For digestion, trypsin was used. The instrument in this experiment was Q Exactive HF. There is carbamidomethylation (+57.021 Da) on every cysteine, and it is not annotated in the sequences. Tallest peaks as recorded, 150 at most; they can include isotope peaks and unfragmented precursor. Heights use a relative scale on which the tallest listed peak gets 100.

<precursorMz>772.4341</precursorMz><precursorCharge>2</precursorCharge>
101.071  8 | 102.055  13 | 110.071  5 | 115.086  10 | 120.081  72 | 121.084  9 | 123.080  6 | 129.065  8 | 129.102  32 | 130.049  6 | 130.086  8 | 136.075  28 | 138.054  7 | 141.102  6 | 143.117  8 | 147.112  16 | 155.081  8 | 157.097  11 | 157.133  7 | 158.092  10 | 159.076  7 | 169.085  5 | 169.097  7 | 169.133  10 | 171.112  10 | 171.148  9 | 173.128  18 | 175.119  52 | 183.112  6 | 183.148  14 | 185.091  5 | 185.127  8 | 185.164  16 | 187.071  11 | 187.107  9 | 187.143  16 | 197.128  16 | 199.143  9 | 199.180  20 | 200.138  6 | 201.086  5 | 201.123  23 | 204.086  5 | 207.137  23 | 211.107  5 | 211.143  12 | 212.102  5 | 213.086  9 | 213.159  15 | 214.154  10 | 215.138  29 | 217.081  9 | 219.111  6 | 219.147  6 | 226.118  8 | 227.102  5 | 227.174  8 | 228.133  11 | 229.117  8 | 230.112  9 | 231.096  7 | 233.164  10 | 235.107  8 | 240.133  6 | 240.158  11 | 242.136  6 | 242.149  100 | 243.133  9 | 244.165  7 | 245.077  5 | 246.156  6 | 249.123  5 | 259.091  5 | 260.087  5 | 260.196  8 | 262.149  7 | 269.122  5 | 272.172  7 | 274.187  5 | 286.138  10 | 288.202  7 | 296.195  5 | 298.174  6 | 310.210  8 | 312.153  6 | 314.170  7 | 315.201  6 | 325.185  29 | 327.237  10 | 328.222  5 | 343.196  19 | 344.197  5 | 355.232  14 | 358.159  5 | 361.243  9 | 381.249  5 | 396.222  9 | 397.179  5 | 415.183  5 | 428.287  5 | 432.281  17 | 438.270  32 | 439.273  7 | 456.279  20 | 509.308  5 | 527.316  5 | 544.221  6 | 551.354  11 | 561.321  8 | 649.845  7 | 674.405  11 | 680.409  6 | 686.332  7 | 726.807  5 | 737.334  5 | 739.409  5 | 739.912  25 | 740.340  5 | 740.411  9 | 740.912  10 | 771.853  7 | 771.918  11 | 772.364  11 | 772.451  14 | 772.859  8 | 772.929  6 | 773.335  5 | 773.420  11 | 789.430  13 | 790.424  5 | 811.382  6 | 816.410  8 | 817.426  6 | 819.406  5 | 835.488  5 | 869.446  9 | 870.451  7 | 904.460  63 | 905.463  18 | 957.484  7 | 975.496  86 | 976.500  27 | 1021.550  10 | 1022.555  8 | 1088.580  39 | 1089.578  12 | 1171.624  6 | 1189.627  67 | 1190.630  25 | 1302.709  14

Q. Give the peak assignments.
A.
a_2: 101.07
imm E: 102.06
b_2: 129.07
y_1-H2O: 129.10
y_1-NH3: 130.09
y_1: 147.11
a_3: 214.15
b_3: 242.15
y_2: 260.20
int(IIT-H2O): 310.21
int(IEA): 314.17
a_4: 327.24
int(IIT): 328.22
b_4: 355.23
int(DIE): 358.16
y_3: 361.24
int(LADD): 415.18
a_5: 428.29
y_4: 432.28
b_5-H2O: 438.27
b_5-H2O M+1: 439.27
b_5: 456.28
b_6-H2O: 551.35
y_5: 561.32
y_6: 674.41
y_7: 789.43
y_8: 904.46
y_8 M+1: 905.46
y_9-H2O: 957.48
y_9: 975.50
y_9 M+1: 976.50
y_10: 1088.58
y_10 M+1: 1089.58
y_11-H2O: 1171.62
y_11: 1189.63
y_11 M+1: 1190.63
y_12: 1302.71

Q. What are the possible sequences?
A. GAIITLADDIEATLK (0.99)